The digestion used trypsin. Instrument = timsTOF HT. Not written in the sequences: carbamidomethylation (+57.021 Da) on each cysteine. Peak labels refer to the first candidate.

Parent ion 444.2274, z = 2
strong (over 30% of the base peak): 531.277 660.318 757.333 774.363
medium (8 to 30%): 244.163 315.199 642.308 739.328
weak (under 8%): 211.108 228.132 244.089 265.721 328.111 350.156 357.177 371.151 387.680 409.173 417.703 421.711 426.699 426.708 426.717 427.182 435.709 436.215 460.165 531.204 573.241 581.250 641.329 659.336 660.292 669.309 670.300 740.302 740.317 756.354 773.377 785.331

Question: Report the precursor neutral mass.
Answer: 886.440 Da; that is (m/z − 1.00728) times 2.

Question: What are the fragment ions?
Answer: 774.363 y7, 660.318 y6, 757.333 y7-NH3, 531.277 y5, 642.308 y6-H2O, 244.163 y2, 315.199 y3, 756.354 y7-H2O, 460.165 internal NESQ(+0.98), 228.132 b2, 357.177 b3, 244.089 internal NE, 435.709 parent-NH3²⁺, 387.680 y7²⁺, 427.182 b4-NH3, 211.108 b2-NH3, 573.241 b5

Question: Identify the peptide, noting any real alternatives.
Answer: LNESQ(+0.98)APK - highly likely

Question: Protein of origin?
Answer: Immunoglobulin G-binding protein A (spa, P38507, Staphylococcus aureus), residues 146 to 153.

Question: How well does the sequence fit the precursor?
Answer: Calculated m/z 444.2271 implies an error of +0.7 ppm.

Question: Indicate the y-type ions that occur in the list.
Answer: y2, y3, y5, y6 and y7.